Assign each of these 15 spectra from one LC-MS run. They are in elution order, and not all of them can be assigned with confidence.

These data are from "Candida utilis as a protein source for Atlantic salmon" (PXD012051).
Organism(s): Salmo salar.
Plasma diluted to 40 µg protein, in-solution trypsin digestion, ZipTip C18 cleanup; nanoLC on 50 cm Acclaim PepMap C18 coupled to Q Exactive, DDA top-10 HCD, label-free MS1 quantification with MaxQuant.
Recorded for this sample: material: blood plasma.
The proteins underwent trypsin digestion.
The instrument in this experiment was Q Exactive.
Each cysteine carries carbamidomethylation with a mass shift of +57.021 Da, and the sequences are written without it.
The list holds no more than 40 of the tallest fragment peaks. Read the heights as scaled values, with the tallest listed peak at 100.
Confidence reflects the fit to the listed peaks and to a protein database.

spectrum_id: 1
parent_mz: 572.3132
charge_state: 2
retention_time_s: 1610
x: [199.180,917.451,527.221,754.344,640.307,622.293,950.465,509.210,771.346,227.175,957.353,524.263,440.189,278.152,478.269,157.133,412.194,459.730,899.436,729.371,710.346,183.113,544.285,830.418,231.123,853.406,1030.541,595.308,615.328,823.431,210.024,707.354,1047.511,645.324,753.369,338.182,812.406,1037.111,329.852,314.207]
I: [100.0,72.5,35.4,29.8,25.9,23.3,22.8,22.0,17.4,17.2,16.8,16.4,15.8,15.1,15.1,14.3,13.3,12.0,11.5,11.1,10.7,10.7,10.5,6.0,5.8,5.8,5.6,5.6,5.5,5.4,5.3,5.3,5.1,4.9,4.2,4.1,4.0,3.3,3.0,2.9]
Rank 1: IISTNHSIMK
How sure: 0.99
Measured neutral mass: 1142.612 Da
Assignments: 199.180: a2, 227.175: b2, 278.152: y2, 314.207: b3, 338.182: HSI internal, 440.189: STNH internal, 478.269: y4, 615.328: y5, 729.371: y6, 812.406: y7-H2O, 830.418: y7, 899.436: y8-H2O, 917.451: y8, 1030.541: y9

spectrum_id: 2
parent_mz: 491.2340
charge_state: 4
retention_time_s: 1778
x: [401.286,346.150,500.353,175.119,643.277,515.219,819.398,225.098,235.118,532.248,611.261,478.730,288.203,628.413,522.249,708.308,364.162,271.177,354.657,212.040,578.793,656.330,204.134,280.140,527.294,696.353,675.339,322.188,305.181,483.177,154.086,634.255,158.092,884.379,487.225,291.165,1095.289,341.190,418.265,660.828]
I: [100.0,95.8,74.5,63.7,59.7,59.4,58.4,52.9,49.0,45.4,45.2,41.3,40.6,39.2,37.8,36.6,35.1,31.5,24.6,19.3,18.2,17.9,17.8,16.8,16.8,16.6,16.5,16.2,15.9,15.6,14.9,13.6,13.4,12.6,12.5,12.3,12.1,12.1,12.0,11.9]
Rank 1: NRDEQYISHYEVSHGK
How sure: 0.99
Measured neutral mass: 1960.907 Da
Assignments: 204.134: y2, 341.190: y3, 478.730: y8++, 487.225: a4, 515.219: b4, 522.249: y9++, 527.294: y5, 578.793: y10++, 643.277: b5, 656.330: y6, 819.398: y7

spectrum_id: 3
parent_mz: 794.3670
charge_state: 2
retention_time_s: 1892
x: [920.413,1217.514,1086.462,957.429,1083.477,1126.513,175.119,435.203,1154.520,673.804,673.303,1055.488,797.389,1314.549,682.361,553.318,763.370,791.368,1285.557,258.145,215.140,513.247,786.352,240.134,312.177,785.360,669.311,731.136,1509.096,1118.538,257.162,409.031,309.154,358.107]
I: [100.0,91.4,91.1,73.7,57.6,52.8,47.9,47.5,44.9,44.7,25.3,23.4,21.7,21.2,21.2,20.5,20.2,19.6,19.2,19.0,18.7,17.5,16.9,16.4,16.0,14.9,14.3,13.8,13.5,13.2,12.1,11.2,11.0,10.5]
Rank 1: EIKMECDEIQHR
How sure: 0.99
Measured neutral mass: 1586.719 Da
Assignments: 175.119: y1, 215.140: a2, 312.177: y2, 553.318: y4, 673.303: y10++, 682.361: y5, 785.360: precursor-H2O++, 797.389: y6, 1086.462: y8

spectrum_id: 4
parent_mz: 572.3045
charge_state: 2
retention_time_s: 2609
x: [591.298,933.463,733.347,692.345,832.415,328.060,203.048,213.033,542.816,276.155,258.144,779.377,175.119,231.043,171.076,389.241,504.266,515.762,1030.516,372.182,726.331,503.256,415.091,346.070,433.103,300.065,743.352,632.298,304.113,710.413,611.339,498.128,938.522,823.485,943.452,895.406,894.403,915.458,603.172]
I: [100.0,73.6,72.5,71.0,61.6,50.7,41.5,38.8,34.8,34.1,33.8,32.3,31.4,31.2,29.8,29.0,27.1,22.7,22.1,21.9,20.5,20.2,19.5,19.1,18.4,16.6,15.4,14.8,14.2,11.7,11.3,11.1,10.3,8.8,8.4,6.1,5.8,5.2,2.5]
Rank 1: IPTVTENVDR
How sure: 0.99
Measured neutral mass: 1142.594 Da
Assignments: 175.119: y1, 503.256: y4, 515.762: y9++, 632.298: y5, 733.347: y6, 832.415: y7, 915.458: y8-H2O, 933.463: y8, 1030.516: y9
Likely also present: CSDSTSDLEK, 2+, precursor 571.24. Ions: 276.155: y2, 389.241: y3, 504.266: y4, 591.298: y5, 692.345: y6, 779.377: y7, 894.403: y8

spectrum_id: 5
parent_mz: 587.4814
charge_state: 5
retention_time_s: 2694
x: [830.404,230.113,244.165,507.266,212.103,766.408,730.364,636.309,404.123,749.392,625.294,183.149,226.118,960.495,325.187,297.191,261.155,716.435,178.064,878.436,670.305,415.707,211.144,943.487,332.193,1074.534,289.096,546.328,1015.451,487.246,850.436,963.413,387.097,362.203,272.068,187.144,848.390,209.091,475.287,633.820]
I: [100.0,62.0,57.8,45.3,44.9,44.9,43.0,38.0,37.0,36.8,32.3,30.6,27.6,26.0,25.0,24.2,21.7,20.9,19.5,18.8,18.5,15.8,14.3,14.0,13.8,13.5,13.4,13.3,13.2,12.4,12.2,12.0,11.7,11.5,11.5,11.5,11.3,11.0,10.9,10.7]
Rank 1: CQDPCKDTVEIKPITGKDCQDIANK
How sure: 0.90
Measured neutral mass: 2932.371 Da
Assignments: 261.155: y2, 272.068: b2-NH3, 289.096: b2, 332.193: y3, 387.097: b3-NH3, 404.123: b3, 487.246: y13+++, 625.294: y11++, 730.364: y13++, 848.390: y7, 963.413: y8

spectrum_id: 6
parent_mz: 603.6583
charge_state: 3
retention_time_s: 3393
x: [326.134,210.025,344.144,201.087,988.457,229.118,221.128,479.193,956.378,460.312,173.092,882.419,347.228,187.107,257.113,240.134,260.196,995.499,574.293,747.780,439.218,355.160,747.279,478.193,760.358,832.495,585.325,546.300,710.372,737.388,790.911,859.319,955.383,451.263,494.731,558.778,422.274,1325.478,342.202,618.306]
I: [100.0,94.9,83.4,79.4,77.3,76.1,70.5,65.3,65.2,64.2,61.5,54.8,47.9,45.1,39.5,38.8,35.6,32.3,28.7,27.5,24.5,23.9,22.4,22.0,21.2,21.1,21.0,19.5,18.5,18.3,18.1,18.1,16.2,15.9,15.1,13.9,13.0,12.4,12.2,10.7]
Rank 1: TKDIVEKIGDSEFVTK
How sure: 0.90
Measured neutral mass: 1807.953 Da
Assignments: 173.092: b3++, 347.228: y3, 618.306: y11-NH3++, 710.372: y6, 882.419: y8, 995.499: y9

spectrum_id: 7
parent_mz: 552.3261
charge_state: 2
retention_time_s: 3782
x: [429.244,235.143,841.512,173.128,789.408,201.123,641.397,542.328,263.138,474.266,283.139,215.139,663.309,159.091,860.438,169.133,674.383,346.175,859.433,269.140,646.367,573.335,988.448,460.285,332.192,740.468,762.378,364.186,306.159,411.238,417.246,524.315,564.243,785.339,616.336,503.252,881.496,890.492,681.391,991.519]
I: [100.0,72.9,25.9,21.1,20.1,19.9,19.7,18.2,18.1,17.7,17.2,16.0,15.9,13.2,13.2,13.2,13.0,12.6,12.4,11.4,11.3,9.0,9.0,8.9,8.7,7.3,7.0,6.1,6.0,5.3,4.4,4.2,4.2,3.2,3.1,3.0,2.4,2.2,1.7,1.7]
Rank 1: YVTVVLPGQK
How sure: 0.99
Measured neutral mass: 1102.638 Da
Assignments: 173.128: VT-CO internal, 201.123: VT internal, 235.143: a2, 263.138: b2, 283.139: PGQ internal, 332.192: y3, 346.175: b3-H2O, 364.186: b3, 429.244: y4, 542.328: y5, 641.397: y6, 740.468: y7, 841.512: y8

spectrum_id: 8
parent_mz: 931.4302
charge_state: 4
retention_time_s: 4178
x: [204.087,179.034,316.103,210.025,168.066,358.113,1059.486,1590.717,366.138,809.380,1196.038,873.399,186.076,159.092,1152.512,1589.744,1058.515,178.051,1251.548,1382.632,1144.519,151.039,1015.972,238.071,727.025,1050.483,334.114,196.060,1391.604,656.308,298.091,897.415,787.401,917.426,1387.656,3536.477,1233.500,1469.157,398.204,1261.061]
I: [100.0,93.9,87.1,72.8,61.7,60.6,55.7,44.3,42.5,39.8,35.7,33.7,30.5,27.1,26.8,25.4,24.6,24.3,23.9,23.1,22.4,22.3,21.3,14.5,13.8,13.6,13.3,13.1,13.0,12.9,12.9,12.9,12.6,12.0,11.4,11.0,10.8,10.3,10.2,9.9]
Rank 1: GPTSMTVLGVTCQSWSAQSPHQHTSFTPESHPDK
How sure: 0.60
Other possibilities: anything else (0.40)
Measured neutral mass: 3721.692 Da
Assignments: 159.092: W immonium, 656.308: b7-H2O, 787.401: b8, 809.380: y7, 1015.972: y18++, 1050.483: y19-H2O++, 1059.486: y19++, 1144.519: y10, 1152.512: y20++, 1196.038: y21++, 1251.548: y22-NH3++, 1382.632: y12

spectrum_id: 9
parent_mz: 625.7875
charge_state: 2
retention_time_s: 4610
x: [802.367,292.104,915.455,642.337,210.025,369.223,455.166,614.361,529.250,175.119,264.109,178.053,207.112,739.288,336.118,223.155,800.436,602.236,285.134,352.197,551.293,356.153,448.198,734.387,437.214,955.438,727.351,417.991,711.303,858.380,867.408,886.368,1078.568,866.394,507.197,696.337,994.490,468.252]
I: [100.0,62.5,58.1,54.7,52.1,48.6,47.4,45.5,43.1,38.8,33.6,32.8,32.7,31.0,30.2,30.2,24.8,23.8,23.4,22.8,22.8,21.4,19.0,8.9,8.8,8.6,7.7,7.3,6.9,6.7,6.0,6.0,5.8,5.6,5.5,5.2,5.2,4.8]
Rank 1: DGYLCLCPPR
How sure: 0.99
Measured neutral mass: 1249.560 Da
Assignments: 175.119: y1, 336.118: b3, 352.197: y3-NH3, 369.223: y3, 529.250: y4, 642.337: y5, 802.367: y6, 915.455: y7

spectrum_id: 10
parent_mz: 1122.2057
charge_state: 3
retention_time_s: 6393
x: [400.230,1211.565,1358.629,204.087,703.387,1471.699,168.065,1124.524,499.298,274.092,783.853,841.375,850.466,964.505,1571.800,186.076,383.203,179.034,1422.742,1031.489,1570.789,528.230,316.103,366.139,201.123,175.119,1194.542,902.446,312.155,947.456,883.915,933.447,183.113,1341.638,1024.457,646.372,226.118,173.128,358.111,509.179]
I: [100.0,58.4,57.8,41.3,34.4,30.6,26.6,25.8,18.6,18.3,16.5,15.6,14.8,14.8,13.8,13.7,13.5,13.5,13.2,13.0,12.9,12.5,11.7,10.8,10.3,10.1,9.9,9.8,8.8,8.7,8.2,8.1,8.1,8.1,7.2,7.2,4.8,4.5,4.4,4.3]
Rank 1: VTEESVKEEYKEDDIVLFSCNFGFVPAGR
How sure: 0.99
Measured neutral mass: 3363.595 Da
Assignments: 173.128: a2, 175.119: y1, 183.113: b2-H2O, 201.123: b2, 226.118: PAG internal, 312.155: b3-H2O, 383.203: y4-NH3, 400.230: y4, 499.298: y5, 509.179: FSCN internal, 528.230: b5-H2O, 646.372: y6, 703.387: y7, 783.853: b13++, 841.375: b14++, 850.466: y8, 902.446: b8, 947.456: b16++, 964.505: y9, 1031.489: b9, 1124.524: y10, 1194.542: b10, 1211.565: y11, 1358.629: y12, 1471.699: y13, 1570.789: y14, 1571.800: y14 isotope

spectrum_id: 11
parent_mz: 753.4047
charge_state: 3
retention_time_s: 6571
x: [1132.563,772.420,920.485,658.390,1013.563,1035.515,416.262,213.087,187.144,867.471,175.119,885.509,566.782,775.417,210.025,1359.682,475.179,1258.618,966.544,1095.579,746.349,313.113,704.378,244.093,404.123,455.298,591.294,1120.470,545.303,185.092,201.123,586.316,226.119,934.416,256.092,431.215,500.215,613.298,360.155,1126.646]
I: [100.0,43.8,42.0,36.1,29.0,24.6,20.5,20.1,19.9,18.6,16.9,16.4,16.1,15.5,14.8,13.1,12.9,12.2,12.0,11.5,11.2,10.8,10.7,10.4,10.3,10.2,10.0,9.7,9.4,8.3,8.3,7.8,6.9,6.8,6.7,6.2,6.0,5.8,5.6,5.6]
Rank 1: KNVITTDIQIPDFDLEAGIR
How sure: 0.99
Measured neutral mass: 2257.192 Da
Assignments: 175.119: y1, 185.092: PD-CO internal, 213.087: PD internal, 226.119: b2-NH3, 360.155: PDF internal, 416.262: y4, 431.215: ITTD internal, 455.298: b4, 475.179: PDFD internal, 545.303: y5, 566.782: y10++, 658.390: y6, 772.420: b7, 885.509: b8, 920.485: y8, 1013.563: b9, 1035.515: y9, 1126.646: b10, 1132.563: y10

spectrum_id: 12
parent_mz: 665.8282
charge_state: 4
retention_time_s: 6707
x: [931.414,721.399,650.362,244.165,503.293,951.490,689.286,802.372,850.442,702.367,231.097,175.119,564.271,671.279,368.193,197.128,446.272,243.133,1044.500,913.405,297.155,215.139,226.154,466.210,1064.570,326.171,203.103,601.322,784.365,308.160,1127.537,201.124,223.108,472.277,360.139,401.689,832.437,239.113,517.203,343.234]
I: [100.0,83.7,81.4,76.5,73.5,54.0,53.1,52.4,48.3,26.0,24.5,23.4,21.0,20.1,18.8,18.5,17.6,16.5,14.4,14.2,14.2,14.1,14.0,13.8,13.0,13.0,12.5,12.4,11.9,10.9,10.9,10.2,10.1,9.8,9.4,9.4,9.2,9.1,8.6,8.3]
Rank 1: AGNGLESYTMAVNHLADLTTEEVPK
How sure: 0.60
Other possibilities: anything else (0.40)
Measured neutral mass: 2659.284 Da
Assignments: 226.154: y2-H2O, 244.165: y2, 343.234: y3, 472.277: y4, 601.322: y5, 702.367: y6

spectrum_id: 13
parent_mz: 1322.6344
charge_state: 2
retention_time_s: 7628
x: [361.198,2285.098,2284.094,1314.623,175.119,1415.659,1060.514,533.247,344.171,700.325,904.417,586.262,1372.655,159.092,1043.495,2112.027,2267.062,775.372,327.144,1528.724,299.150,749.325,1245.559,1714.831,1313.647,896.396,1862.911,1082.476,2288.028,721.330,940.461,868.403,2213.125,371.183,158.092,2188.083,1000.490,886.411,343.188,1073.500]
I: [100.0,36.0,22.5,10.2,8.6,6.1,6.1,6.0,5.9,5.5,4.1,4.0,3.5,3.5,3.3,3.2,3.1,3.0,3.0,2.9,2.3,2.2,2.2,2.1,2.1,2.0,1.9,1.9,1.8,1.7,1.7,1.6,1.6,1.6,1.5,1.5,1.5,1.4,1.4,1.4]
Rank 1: IGGFNNYFWIGLSDRELEGDWR
How sure: 0.90
Measured neutral mass: 2643.254 Da
Assignments: 158.092: y1-NH3, 159.092: W immonium, 175.119: y1, 343.188: y2-H2O, 344.171: y2-NH3, 361.198: y2, 533.247: y4, 586.262: b6-NH3, 749.325: b7-NH3, 775.372: y6, 886.411: y7-H2O, 896.396: b8-NH3, 904.417: y7, 1043.495: y8-NH3, 1060.514: y8, 1082.476: b9-NH3, 1245.559: y10-NH3, 1415.659: y12-NH3, 1714.831: y14-NH3, 2112.027: b18

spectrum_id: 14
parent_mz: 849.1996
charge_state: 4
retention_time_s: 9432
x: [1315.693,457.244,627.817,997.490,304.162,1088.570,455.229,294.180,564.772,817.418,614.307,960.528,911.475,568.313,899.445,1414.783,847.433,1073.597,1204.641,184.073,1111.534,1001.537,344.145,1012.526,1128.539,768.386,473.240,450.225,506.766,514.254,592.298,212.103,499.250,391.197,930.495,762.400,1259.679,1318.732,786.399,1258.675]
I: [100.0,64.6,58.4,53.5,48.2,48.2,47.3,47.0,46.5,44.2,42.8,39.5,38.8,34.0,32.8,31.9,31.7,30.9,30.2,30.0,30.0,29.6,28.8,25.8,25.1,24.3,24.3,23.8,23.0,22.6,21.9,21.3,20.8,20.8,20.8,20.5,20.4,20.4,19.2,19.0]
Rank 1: KHGSTIM[Oxidation]GAIGNAVGLIDDLVGGLSALSDLHAFK
How sure: 0.90
Measured neutral mass: 3392.769 Da
Assignments: 294.180: y2, 304.162: b6-NH3++, 344.145: IDD internal, 450.225: b9++, 457.244: y8-NH3++, 506.766: b10++, 592.298: b12++, 627.817: b13++, 762.400: b16++, 817.418: y7, 899.445: b9, 930.495: y8, 1001.537: y9, 1012.526: b10, 1088.570: y10, 1258.675: y12, 1259.679: y12 isotope, 1315.693: y13, 1414.783: y14

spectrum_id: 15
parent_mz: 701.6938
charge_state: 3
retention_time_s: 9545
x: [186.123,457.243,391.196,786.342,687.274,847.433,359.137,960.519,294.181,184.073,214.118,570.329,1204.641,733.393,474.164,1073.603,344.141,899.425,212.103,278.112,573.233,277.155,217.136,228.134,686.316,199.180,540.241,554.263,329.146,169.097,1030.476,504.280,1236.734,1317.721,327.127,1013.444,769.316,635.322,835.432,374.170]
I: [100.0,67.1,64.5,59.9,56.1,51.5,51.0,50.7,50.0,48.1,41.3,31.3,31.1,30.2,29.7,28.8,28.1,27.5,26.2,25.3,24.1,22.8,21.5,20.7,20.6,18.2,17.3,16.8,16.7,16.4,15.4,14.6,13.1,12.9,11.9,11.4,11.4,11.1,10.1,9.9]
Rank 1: NVDPNM[Oxidation]VLMLLNYLYFK
How sure: 0.99
Measured neutral mass: 2102.060 Da
Assignments: 186.123: a2, 212.103: PN internal, 214.118: b2, 228.134: LN internal, 277.155: y2-NH3, 278.112: NY internal, 294.181: y2, 327.127: DPN internal, 329.146: b3, 359.137: PNM[Oxidation] internal, 391.196: LNY internal, 457.243: y3, 474.164: DPNM[Oxidation] internal, 504.280: LLNY internal, 540.241: b5, 554.263: NYLY internal, 570.329: y4, 687.274: b6, 733.393: y5, 769.316: b7-NH3, 786.342: b7, 835.432: b8-CH4SO, 847.433: y6, 899.425: b8, 960.519: y7, 1013.444: b9-NH3, 1030.476: b9, 1073.603: y8, 1204.641: y9, 1317.721: y10